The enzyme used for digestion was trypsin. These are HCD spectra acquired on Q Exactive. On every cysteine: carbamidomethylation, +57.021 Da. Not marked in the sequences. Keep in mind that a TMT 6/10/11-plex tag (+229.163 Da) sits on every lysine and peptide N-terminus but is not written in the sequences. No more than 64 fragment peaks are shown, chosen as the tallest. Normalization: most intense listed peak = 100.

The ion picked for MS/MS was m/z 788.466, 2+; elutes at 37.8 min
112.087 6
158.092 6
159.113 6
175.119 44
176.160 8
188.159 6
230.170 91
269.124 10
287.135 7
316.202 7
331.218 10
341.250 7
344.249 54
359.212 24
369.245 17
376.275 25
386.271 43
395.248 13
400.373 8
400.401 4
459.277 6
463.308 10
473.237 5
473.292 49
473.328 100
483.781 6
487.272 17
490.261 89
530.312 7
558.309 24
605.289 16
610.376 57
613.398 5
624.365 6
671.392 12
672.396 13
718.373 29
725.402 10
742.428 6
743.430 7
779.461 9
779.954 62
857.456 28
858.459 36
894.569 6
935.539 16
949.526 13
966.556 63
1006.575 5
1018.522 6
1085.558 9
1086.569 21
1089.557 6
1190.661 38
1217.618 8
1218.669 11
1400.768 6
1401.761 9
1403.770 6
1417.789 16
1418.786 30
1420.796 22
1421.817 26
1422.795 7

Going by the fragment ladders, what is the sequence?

Precursor (2+) at m/z 788.466: neutral mass 1574.917 Da.

Take water plus a proton (19.018) as the start and read the y series from the C-terminus:
y1 376.275: +357.257 = K(+229.16)
y2 463.308: +87.033 = S
y3 610.376: +147.068 = F
y4 725.402: +115.026 = D
y6 935.539: +210.137 = a gap that may be L/I + P (this step gives no order)
y7 1006.575: +71.036 = A
y9 1190.661: +184.086 = a gap that may be P + S (this step gives no order)
Final y -> MH+: 385.26 = R with the terminal +229.16

In the b series, reading runs from the N-terminus and begins at a proton (1.007):
b1 386.271: +385.264 = R with the terminal +229.16
b ion 966.556: +580.285 = unidentified residues
Subtracting water and the last b ion from MH+: 591.36 = unidentified residues

Together the steps give R<gap 184.086>A<gap 210.137>DFSK, with each open stretch written as its mass.

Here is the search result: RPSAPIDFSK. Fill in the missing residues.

184.086 Da is PS, whose residues add up to 184.085.
210.137 Da is PI, whose residues add up to 210.137.
Peptide mass: 1574.919 Da (calculated).

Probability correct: 0.99
Fragment ions:
112.087  imm(R-NH3)
230.170  intact tag
376.275  y1
386.271  b1
463.308  y2
473.237  internal PIDF
483.781  b7++
610.376  y3
624.365  b4-NH3
725.402  y4
779.461  prec-H2O++
779.954  prec-NH3++
935.539  y6
949.526  b7-NH3
966.556  b7
1006.575  y7
1190.661  y9